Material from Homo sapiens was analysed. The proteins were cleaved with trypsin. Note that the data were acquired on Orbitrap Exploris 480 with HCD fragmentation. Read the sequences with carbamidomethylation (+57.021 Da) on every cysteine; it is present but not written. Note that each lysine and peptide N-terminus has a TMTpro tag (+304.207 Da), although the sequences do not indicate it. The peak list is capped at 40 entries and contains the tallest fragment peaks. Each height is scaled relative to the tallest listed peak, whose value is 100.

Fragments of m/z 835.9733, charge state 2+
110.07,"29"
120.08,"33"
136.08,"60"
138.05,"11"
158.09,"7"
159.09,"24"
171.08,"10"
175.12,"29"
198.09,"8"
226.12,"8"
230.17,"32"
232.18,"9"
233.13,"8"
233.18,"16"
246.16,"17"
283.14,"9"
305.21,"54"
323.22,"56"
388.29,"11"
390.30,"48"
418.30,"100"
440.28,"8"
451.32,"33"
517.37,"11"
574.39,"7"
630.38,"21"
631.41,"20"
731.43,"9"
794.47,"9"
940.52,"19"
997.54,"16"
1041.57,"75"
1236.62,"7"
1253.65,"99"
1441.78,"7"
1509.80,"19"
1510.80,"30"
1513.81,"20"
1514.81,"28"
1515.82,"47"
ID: LPDTPQGLLGEAR [90%]
Modified residues: only the fixed ones; Elemental formula: C67[13C]7H124N18[15N]2O23; Backbone bonds with an ion: 5 of 12; Protein: Endoglin (ENG, P17813); Protein positions: 292-304; Species: Homo sapiens; Neutral mass: 1669.932 Da
Fragment assignments:
| m/z | ion |
|---|---|
| 175.12 | y1 |
| 246.16 | y2 |
| 940.52 | y9 |
| 1041.57 | y10 |
| 1253.65 | y12 |
| 418.30 | b1 |
| 630.38 | b3 |
| 731.43 | b4 |
| 158.09 | y1-NH3 |
| 1236.62 | y12-NH3 |
| 390.30 | a1 |
| 226.12 | internal PQ |
| 283.14 | internal PQG |
| 305.21 | cleaved tag |